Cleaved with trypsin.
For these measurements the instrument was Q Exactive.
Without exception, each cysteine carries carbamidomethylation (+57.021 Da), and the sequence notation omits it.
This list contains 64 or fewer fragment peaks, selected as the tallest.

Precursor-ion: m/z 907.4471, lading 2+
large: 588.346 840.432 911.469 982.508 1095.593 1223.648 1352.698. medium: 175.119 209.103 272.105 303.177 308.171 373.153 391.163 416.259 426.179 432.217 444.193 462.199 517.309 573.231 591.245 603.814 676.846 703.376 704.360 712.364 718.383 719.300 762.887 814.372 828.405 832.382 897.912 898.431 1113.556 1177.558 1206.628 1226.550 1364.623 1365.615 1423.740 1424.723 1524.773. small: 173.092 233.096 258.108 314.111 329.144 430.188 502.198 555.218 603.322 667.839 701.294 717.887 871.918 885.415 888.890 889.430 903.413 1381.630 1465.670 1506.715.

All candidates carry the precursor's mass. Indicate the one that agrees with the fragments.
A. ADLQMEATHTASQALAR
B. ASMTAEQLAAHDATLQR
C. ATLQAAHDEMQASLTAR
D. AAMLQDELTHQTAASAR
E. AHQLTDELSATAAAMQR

B

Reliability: 99%
Peak annotations: 173.092 [int(TA)], 175.119 [y1], 209.103 [int(AH)], 233.096 [int(MT)], 258.108 [int(EQ)], 272.105 [b3-H2O], 303.177 [y2], 329.144 [int(AEQ)], 373.153 [b4-H2O], 391.163 [b4], 416.259 [y3], 444.193 [b5-H2O], 462.199 [b5], 517.309 [y4], 573.231 [b6-H2O], 588.346 [y5], 591.245 [b6], 603.322 [y11-H2O 2+], 603.814 [y11-NH3 2+], 667.839 [y12-H2O 2+], 676.846 [y12 2+], 701.294 [b7-H2O], 703.376 [y6], 712.364 [y13 2+], 719.300 [b7], 762.887 [y14 2+], 814.372 [b8-H2O], 828.405 [y15 2+], 832.382 [b8], 840.432 [y7], 871.918 [y16 2+], 885.415 [b9-H2O], 898.431 [p-H2O 2+], 903.413 [b9], 911.469 [y8], 982.508 [y9], 1095.593 [y10], 1206.628 [y11-NH3], 1223.648 [y11], 1226.550 [b12], 1352.698 [y12], 1381.630 [b14-NH3], 1423.740 [y13], 1524.773 [y14]